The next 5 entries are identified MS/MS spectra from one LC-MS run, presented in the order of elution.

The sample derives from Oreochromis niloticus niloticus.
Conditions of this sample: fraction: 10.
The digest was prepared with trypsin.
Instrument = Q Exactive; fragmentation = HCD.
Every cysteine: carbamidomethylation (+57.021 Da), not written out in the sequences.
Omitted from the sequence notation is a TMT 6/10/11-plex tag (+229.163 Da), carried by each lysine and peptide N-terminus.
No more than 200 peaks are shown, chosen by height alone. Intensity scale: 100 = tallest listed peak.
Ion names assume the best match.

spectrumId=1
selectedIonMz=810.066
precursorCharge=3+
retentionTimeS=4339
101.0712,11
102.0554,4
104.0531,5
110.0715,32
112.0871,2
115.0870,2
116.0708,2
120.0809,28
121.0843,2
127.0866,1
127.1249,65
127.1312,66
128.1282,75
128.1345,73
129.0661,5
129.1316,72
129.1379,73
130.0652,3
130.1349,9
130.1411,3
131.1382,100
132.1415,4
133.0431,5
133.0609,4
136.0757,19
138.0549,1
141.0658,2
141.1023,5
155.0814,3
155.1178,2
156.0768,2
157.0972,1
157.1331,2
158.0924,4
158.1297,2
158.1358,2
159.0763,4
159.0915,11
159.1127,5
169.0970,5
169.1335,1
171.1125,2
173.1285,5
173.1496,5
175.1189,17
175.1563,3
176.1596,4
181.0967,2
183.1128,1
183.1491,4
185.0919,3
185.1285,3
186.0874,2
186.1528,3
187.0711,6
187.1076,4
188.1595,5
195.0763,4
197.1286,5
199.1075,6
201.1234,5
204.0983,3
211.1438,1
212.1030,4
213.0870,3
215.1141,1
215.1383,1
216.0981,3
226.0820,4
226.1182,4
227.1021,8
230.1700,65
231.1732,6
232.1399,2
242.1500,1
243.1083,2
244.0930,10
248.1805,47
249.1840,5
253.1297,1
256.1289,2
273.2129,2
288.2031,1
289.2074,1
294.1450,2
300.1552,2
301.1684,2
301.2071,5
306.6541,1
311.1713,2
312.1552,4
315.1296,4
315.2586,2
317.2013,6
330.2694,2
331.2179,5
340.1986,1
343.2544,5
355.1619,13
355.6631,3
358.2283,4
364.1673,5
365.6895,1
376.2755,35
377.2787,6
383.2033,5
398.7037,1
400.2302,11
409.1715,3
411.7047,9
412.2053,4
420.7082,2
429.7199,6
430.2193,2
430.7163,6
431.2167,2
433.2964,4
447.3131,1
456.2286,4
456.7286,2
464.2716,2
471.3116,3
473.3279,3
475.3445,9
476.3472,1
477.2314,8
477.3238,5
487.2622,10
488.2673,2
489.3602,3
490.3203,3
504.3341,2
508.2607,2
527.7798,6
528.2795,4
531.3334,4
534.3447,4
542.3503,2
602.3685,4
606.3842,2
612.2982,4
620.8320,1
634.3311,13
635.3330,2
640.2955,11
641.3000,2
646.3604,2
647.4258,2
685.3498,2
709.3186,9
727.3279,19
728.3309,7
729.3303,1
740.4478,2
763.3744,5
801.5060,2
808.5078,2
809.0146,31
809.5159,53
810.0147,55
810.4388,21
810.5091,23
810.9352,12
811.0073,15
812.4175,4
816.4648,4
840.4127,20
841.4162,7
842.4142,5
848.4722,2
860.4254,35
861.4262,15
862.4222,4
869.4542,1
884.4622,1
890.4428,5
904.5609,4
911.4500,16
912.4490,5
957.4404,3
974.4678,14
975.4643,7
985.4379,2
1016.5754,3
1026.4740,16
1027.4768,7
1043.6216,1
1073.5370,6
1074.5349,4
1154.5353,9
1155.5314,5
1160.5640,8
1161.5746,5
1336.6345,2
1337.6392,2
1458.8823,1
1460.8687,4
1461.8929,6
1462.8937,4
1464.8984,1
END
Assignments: y1 = 175.12 | y2 = 232.14 | y4 = 400.23 | y5 = 487.26 | y6 = 634.33 | y7 = 763.37 | y8 = 860.43 | y8++ = 430.72 | y9 = 974.47 | y10 = 1073.54 | y11 = 1160.56 | b1 = 317.20 | b2 = 477.23 | b3 = 640.30 | b4 = 727.33 | b5 = 840.41 | b6 = 911.45 | b7 = 1026.47 | b8 = 1154.54 | y1-NH3 = 158.09 | y2-NH3 = 215.11 | y4-NH3 = 383.20 | y9-NH3 = 957.44 | b4-H2O = 709.32 | b10-H2O = 1336.63 | a1 = 289.21 | a3 = 612.30 | a5 = 812.42 | internal PAG = 226.12 | internal SPA = 256.13 | internal LAD = 300.16 | internal VNP = 311.17 | internal ADQ = 315.13 | Imm-Q = 101.07 | Imm-E = 102.06 | Imm-R-NH3 = 112.09 | Imm-F = 120.08 | Imm-C(cam) = 133.04 | Imm-Y = 136.08 | intact tag = 230.17 | tag reporter = 127.12 | tag reporter = 127.13 | tag reporter = 128.13 | tag reporter = 128.13 | tag reporter = 129.13 | tag reporter = 129.14 | tag reporter = 130.13 | tag reporter = 130.14 | tag reporter = 131.14 | Imm-F iso1 = 121.08 | tag reporter iso1 = 132.14 | intact tag iso1 = 231.17 | y8++ iso1 = 431.22 | y5 iso1 = 488.27 | y6 iso1 = 635.33 | b3 iso1 = 641.30 | b4 iso1 = 728.33 | b4 iso2 = 729.33 | b5 iso1 = 841.42 | b5 iso2 = 842.41 | y8 iso1 = 861.43 | y8 iso2 = 862.42 | b6 iso1 = 912.45 | y9 iso1 = 975.46 | b7 iso1 = 1027.48 | y10 iso1 = 1074.53 | b8 iso1 = 1155.53 | y11 iso1 = 1161.57 | b10-H2O iso1 = 1337.64
Candidates, best first:
* SCYSLADQLSVNPEFSPAGR selected as M+1 - secure
PTMs: only the fixed ones
Organism: Oreochromis niloticus

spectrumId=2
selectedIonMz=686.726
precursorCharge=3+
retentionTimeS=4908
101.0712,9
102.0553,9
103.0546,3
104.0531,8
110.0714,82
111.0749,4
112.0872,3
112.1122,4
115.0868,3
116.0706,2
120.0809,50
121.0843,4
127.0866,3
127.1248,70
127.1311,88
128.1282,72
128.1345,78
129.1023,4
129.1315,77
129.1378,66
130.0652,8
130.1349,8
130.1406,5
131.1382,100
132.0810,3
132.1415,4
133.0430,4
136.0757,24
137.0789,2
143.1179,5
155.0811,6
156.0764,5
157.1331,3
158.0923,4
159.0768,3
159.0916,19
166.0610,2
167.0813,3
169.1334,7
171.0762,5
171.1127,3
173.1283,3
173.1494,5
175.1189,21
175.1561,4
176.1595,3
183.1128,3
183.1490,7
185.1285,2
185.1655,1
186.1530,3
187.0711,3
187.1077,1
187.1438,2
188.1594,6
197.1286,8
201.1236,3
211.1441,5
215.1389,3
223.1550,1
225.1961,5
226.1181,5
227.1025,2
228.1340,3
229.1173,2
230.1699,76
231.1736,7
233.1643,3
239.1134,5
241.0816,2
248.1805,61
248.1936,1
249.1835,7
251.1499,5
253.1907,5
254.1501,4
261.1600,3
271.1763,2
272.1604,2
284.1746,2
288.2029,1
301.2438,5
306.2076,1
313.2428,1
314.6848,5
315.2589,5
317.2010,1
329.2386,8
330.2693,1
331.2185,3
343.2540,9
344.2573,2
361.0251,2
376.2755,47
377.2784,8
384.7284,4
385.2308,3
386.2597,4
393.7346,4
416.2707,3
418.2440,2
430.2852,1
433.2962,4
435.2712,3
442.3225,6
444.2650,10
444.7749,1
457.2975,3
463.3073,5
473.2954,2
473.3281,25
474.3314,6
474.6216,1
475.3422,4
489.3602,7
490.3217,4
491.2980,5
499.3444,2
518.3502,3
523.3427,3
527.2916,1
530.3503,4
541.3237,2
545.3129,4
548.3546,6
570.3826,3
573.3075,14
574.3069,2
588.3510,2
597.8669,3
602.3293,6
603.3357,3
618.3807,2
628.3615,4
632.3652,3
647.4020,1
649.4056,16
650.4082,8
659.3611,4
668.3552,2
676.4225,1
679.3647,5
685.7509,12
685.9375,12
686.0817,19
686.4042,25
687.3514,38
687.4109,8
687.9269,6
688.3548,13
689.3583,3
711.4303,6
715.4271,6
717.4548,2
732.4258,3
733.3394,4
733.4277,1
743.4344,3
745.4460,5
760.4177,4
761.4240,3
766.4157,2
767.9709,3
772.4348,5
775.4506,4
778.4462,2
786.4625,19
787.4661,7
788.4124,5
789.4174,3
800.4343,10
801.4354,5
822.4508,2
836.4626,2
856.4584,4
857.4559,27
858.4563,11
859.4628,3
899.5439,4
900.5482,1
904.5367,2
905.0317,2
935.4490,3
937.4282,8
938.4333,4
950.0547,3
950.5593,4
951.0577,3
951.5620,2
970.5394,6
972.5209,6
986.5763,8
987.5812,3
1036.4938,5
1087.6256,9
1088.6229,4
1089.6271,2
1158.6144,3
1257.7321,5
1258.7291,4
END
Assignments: y1 = 175.12 | y2 = 288.20 | y3 = 435.27 | y4 = 548.35 | y5 = 649.41 | y6 = 786.46 | y6++ = 393.73 | y7 = 899.54 | y8 = 986.58 | y9 = 1087.63 | y11 = 1257.73 | b1 = 329.24 | b2 = 444.27 | b3 = 573.31 | b5 = 800.43 | b6 = 857.46 | b7 = 970.54 | b9 = 1158.61 | y1-NH3 = 158.09 | y2-NH3 = 271.18 | y3-NH3 = 418.24 | y6-H2O++ = 384.73 | y15-NH3++ = 856.46 | a1 = 301.24 | a2 = 416.27 | a3 = 545.31 | a5 = 772.43 | internal GLT-H2O = 254.15 | internal GLT = 272.16 | Imm-E = 102.06 | Imm-H = 110.07 | Imm-R-NH3 = 112.09 | Imm-F = 120.08 | intact tag = 230.17 | tag reporter = 127.12 | tag reporter = 127.13 | tag reporter = 128.13 | tag reporter = 128.13 | tag reporter = 129.13 | tag reporter = 129.14 | tag reporter = 130.13 | tag reporter = 130.14 | tag reporter = 131.14 | Imm-H iso1 = 111.07 | Imm-F iso1 = 121.08 | tag reporter iso1 = 132.14 | intact tag iso1 = 231.17 | y6-H2O++ iso1 = 385.23 | b3 iso1 = 574.31 | y5 iso1 = 650.41 | y6 iso1 = 787.47 | b5 iso1 = 801.44 | b6 iso1 = 858.46 | b6 iso2 = 859.46 | y7 iso1 = 900.55 | y8 iso1 = 987.58 | y9 iso1 = 1088.62 | y9 iso2 = 1089.63 | y11 iso1 = 1258.73
Candidates, best first:
* VDENIGLTSLHTLFLR selected as M+1 - secure
PTMs: only the fixed ones
Organism: Oreochromis niloticus

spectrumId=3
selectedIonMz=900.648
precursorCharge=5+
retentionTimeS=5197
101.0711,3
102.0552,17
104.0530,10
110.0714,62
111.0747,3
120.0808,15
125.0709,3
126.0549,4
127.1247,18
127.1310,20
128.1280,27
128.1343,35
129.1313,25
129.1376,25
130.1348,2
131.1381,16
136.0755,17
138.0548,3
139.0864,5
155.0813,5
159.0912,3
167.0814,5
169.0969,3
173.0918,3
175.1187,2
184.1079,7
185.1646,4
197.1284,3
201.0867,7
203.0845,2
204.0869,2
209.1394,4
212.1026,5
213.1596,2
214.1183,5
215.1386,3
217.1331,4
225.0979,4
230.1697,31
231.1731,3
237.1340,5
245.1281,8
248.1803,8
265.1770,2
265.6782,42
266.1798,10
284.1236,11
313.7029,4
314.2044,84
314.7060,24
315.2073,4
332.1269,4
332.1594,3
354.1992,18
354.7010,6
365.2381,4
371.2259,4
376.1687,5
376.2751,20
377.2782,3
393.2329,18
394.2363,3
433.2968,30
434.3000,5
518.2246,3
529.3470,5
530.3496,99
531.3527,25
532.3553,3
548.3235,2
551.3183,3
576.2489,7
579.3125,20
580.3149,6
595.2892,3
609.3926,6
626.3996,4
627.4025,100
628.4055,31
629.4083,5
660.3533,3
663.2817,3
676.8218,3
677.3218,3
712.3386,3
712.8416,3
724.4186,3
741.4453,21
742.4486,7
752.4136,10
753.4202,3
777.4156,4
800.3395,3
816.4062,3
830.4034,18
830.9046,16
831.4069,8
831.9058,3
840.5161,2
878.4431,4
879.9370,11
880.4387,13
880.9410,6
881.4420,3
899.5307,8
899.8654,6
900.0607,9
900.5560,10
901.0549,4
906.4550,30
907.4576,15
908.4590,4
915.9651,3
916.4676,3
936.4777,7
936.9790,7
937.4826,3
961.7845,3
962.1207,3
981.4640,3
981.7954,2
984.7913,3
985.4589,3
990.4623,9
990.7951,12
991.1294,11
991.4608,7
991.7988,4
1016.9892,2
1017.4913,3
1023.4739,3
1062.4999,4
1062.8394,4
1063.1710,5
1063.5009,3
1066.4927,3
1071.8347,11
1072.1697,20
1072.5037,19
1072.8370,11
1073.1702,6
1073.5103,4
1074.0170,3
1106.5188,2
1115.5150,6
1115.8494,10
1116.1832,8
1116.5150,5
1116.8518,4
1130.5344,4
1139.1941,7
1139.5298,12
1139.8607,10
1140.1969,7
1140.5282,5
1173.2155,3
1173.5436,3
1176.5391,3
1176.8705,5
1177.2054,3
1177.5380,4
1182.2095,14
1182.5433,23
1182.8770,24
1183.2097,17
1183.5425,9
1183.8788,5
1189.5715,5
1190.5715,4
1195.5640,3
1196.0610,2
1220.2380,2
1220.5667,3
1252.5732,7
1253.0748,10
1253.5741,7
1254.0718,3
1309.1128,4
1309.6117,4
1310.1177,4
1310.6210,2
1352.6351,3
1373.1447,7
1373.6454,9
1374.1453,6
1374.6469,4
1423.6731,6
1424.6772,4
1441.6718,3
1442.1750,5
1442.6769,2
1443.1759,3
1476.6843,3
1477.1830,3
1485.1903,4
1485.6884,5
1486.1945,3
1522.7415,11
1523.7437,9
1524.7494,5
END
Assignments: y1 = 376.28 | y2 = 433.30 | y3 = 530.35 | y3++ = 265.68 | y4 = 627.40 | y4++ = 314.20 | y5 = 741.45 | y5++ = 371.23 | y6 = 840.52 | b1 = 393.23 | b2 = 579.31 | b4 = 777.42 | b5 = 906.46 | b8 = 1189.57 | b9 = 1352.64 | b10 = 1423.67 | b11 = 1522.74 | b12++ = 830.40 | b13++ = 879.94 | b14++ = 936.48 | b17++ = 1130.53 | b19++ = 1252.57 | b20++ = 1309.11 | b21++ = 1373.14 | b22++ = 1441.67 | b23++ = 1485.19 | b23+++ = 990.46 | b25+++ = 1071.83 | b26+++ = 1115.52 | b27+++ = 1139.19 | b28+++ = 1182.21 | y4-H2O = 609.39 | y5-NH3 = 724.42 | b23-NH3++ = 1476.68 | a1 = 365.24 | a2 = 551.32 | internal PG = 155.08 | internal AE-CO = 173.09 | internal NP-CO = 184.11 | internal VL-CO = 185.16 | internal AE = 201.09 | internal MA = 203.08 | internal VH-CO = 209.14 | internal NP = 212.10 | internal VL = 213.16 | internal VN = 214.12 | internal PF-CO = 217.13 | internal HS = 225.10 | internal VH = 237.13 | internal PF = 245.13 | internal EPG = 284.12 | internal MAE = 332.13 | internal SPF = 332.16 | internal PFM = 376.17 | internal PGEYA = 518.22 | internal PFMAE = 576.25 | Imm-Q = 101.07 | Imm-E = 102.06 | Imm-M = 104.05 | Imm-H = 110.07 | Imm-F = 120.08 | Imm-Y = 136.08 | Imm-W = 159.09 | intact tag = 230.17 | tag reporter = 127.12 | tag reporter = 127.13 | tag reporter = 128.13 | tag reporter = 128.13 | tag reporter = 129.13 | tag reporter = 129.14 | tag reporter = 130.13 | tag reporter = 131.14 | Imm-H iso1 = 111.07 | intact tag iso1 = 231.17 | y3++ iso1 = 266.18 | y4++ iso1 = 314.71 | y4++ iso2 = 315.21 | y1 iso1 = 377.28 | b1 iso1 = 394.24 | y2 iso1 = 434.30 | y3 iso1 = 531.35 | y3 iso2 = 532.36 | b2 iso1 = 580.31 | y4 iso1 = 628.41 | y4 iso2 = 629.41 | y5 iso1 = 742.45 | b12++ iso1 = 830.90 | b12++ iso2 = 831.41 | b12++ iso3 = 831.91 | b13++ iso1 = 880.44 | b13++ iso2 = 880.94 | b13++ iso3 = 881.44 | b5 iso1 = 907.46 | b5 iso2 = 908.46 | b14++ iso1 = 936.98 | b14++ iso2 = 937.48 | b23+++ iso1 = 990.80 | b23+++ iso2 = 991.13 | b23+++ iso3 = 991.46 | b25+++ iso1 = 1072.17 | b25+++ iso2 = 1072.50 | b25+++ iso3 = 1072.84 | b26+++ iso1 = 1115.85 | b26+++ iso2 = 1116.18 | b26+++ iso3 = 1116.52 | b27+++ iso1 = 1139.53 | b27+++ iso2 = 1139.86 | b27+++ iso3 = 1140.20 | b28+++ iso1 = 1182.54 | b28+++ iso2 = 1182.88 | b28+++ iso3 = 1183.21 | b8 iso1 = 1190.57 | b19++ iso1 = 1253.07 | b19++ iso2 = 1253.57 | b19++ iso3 = 1254.07 | b20++ iso1 = 1309.61 | b20++ iso2 = 1310.12 | b20++ iso3 = 1310.62 | b21++ iso1 = 1373.65 | b21++ iso2 = 1374.15 | b21++ iso3 = 1374.65 | b10 iso1 = 1424.68 | b22++ iso1 = 1442.18 | b22++ iso2 = 1442.68 | b22++ iso3 = 1443.18 | b23-NH3++ iso1 = 1477.18 | b23++ iso1 = 1485.69 | b23++ iso2 = 1486.19 | b11 iso1 = 1523.74 | b11 iso2 = 1524.75
Candidates, best first:
* YWPTEPGEYAVHVLCNNEDIQHSPFMAEIVNPPGK selected as M+2 - secure
PTMs: only the fixed ones
Organism: Oreochromis niloticus

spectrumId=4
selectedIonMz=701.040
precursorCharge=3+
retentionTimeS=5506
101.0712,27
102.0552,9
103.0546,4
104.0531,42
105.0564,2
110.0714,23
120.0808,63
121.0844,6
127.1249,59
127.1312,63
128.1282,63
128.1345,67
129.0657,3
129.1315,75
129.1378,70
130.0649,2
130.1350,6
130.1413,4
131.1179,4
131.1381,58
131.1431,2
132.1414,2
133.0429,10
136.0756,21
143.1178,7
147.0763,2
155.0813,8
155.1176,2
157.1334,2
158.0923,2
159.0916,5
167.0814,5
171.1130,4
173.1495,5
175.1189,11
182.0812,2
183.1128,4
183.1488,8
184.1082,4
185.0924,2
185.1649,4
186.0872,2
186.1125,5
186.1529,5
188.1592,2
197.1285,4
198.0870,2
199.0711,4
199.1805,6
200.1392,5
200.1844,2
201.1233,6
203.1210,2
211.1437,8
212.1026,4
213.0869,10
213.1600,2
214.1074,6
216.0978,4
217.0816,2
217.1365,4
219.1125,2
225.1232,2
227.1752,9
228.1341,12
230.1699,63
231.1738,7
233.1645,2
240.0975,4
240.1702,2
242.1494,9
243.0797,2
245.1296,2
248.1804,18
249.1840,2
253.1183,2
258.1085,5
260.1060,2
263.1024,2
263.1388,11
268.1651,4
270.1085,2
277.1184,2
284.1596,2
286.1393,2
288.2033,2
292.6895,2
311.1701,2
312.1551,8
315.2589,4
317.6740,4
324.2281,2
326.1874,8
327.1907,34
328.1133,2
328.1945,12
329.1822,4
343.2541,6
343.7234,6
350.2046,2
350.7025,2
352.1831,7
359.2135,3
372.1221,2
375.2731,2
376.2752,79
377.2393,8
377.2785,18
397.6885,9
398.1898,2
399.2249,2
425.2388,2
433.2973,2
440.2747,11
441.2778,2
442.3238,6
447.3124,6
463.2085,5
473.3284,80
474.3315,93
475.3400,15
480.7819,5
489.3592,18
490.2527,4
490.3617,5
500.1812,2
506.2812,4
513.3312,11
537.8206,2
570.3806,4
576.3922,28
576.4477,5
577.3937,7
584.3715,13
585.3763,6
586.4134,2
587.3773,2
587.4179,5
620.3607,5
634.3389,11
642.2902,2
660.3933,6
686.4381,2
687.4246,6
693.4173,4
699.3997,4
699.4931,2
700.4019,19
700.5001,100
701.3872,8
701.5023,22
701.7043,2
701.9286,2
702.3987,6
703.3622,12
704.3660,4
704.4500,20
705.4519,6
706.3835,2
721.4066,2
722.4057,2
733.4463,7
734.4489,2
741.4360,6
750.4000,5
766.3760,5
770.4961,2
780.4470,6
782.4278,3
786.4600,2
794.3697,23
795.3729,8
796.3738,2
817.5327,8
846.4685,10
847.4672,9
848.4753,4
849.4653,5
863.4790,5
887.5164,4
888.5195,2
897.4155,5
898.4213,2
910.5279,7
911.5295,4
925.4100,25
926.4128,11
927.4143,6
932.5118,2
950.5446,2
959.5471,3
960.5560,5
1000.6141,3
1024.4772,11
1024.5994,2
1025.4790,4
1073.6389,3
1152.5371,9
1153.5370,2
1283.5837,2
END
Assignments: y1 = 376.28 | y2 = 489.36 | y3 = 576.39 | y4 = 704.45 | y5 = 817.53 | b1 = 377.24 | b2 = 506.28 | b3 = 634.34 | b4 = 794.37 | b5 = 925.41 | b6 = 1024.48 | b7 = 1152.54 | b8 = 1283.58 | y4-H2O = 686.44 | y4-NH3 = 687.42 | y4-H2O++ = 343.72 | a4 = 766.38 | a5 = 897.42 | internal LQS-H2O = 311.17 | internal LQS = 329.18 | Imm-Q = 101.07 | Imm-E = 102.06 | Imm-M = 104.05 | Imm-F = 120.08 | Imm-C(cam) = 133.04 | intact tag = 230.17 | tag reporter = 127.12 | tag reporter = 127.13 | tag reporter = 128.13 | tag reporter = 128.13 | tag reporter = 129.13 | tag reporter = 129.14 | tag reporter = 130.14 | tag reporter = 130.14 | tag reporter = 131.14 | tag reporter = 131.14 | Imm-M iso1 = 105.06 | Imm-F iso1 = 121.08 | tag reporter iso1 = 132.14 | intact tag iso1 = 231.17 | y1 iso1 = 377.28 | y2 iso1 = 490.36 | y3 iso1 = 577.39 | y4 iso1 = 705.45 | b4 iso1 = 795.37 | b4 iso2 = 796.37 | a5 iso1 = 898.42 | b5 iso1 = 926.41 | b5 iso2 = 927.41 | b6 iso1 = 1025.48 | b7 iso1 = 1153.54
Candidates, best first:
* FEQCMVQMLQSLK selected as M+1 - secure
PTMs: only the fixed ones
Organism: Oreochromis niloticus

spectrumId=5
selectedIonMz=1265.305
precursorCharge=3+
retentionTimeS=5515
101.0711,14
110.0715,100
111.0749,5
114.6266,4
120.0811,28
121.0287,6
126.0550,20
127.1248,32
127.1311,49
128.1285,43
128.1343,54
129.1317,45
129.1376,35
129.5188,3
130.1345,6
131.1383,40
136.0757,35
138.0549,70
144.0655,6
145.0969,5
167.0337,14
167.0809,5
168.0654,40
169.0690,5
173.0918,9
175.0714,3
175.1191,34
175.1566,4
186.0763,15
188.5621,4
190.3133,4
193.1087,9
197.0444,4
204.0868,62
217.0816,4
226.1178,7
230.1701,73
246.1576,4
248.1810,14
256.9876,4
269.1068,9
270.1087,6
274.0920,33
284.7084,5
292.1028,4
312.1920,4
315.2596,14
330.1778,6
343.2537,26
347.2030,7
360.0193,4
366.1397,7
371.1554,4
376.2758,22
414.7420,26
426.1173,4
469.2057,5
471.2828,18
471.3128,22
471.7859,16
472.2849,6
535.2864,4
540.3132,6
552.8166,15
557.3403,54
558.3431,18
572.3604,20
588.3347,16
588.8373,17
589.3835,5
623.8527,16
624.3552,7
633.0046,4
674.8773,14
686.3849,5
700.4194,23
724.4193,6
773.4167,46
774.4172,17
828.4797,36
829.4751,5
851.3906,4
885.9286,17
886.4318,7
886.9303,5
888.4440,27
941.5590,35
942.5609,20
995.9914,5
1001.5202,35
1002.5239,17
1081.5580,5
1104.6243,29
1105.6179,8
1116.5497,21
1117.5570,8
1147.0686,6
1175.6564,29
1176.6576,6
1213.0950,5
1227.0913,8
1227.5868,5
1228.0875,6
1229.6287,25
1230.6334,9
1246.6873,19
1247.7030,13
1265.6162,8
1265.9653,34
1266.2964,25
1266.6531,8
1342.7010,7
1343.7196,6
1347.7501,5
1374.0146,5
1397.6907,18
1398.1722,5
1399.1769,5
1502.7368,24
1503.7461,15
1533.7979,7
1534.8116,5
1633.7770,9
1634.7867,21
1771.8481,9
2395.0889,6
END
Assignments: y1 = 175.12 | y2 = 246.16 | y3 = 347.20 | y5 = 557.34 | y6 = 686.38 | y7 = 773.42 | y8 = 888.44 | y9 = 1001.52 | y10 = 1116.55 | y11 = 1229.63 | y12 = 1342.70 | y13 = 1502.74 | y14 = 1633.78 | y15++ = 885.93 | b1 = 343.25 | b2 = 471.31 | b3 = 572.36 | b4 = 700.42 | b5 = 828.48 | b6 = 941.56 | b7 = 1104.62 | b8 = 1175.66 | b9 = 1246.69 | b10 = 1347.75 | b12 = 1533.80 | y3-NH3 = 330.18 | y5-NH3 = 540.31 | a1 = 315.26 | internal AT-CO = 145.10 | internal AT = 173.09 | internal DT = 217.08 | internal HM = 269.11 | internal PIT = 312.19 | Imm-Q = 101.07 | Imm-H = 110.07 | Imm-F = 120.08 | Imm-Y = 136.08 | intact tag = 230.17 | tag reporter = 127.12 | tag reporter = 127.13 | tag reporter = 128.13 | tag reporter = 128.13 | tag reporter = 129.13 | tag reporter = 129.14 | tag reporter = 130.13 | tag reporter = 131.14 | Imm-H iso1 = 111.07 | y5 iso1 = 558.34 | y7 iso1 = 774.42 | y15++ iso1 = 886.43 | y15++ iso2 = 886.93 | b6 iso1 = 942.56 | y9 iso1 = 1002.52 | b7 iso1 = 1105.62 | y10 iso1 = 1117.56 | b8 iso1 = 1176.66 | y11 iso1 = 1230.63 | y13 iso1 = 1503.75 | b12 iso1 = 1534.81
Candidates, best first:
* IQTQQLYAATADTFLEHMCLLDIDSEPITAR - secure
PTMs: only the fixed ones
Organism: Oreochromis niloticus
Specificity: one end was not made by the enzyme